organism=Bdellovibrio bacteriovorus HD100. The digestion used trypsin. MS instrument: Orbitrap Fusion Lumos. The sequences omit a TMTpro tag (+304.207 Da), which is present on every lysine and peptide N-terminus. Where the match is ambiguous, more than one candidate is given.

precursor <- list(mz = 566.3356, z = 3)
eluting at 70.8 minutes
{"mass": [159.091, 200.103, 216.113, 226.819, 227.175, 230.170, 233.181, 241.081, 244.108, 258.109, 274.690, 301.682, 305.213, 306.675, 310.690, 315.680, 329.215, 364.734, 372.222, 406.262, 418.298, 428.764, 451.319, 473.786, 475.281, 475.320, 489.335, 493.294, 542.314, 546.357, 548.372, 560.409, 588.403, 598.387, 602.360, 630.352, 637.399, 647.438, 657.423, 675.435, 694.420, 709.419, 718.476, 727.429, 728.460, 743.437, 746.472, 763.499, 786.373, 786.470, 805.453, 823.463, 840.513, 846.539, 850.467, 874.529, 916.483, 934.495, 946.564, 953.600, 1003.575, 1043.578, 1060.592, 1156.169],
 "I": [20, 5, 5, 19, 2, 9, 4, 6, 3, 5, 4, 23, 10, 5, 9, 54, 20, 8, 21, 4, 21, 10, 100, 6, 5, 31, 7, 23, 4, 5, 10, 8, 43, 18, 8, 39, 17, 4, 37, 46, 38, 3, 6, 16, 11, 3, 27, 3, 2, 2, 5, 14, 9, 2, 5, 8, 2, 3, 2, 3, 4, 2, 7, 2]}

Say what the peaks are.
imm. W 159.091
internal AQ 200.103
internal GW-CO 216.113
internal GW 244.108
internal QE 258.109
intact tag 305.213
y(2)-NH3 2+ 310.690
b(1) 418.298
y(1) 451.319
b(2) 475.320
a(3) 560.409
b(3) 588.403
y(2) 637.399
a(4) 647.438
b(4)-H2O 657.423
b(4) 675.435
y(3) 694.420
a(5) 718.476
b(5)-H2O 728.460
b(5) 746.472
y(4)-H2O 805.453
y(4) 823.463
a(6) 846.539
b(6) 874.529
y(5)-NH3 934.495
b(7) 1003.575
b(8)-NH3 1043.578
b(8) 1060.592

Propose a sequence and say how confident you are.
LGLSAQEGWK
Probability correct: 0.99
Probably co-isolated: TSHILIEFK [z=3] - b(2) 493.294, y(2) 598.387, b(3) 630.352, y(3) 727.429, b(4) 743.437, y(4) 840.513, y(5) 953.600